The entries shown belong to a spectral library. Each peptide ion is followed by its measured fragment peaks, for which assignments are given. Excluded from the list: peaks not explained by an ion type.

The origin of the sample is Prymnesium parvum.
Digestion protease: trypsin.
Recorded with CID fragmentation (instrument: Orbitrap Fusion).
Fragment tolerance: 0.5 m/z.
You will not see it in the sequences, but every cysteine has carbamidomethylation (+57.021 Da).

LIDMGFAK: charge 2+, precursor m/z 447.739
199.21	445	a2
227.24	311	b2
342.19	54	b3
422.27	37	y4
423.36	13	y4 M+1
438.73	28	precursor-H2O^2
553.31	44	y5
554.37	20	y5 M+1
668.38	999	y6
669.31	404	y6 M+1
748.36	11	b7
781.43	65	y7
782.38	28	y7 M+1
Confidence in the match: 99%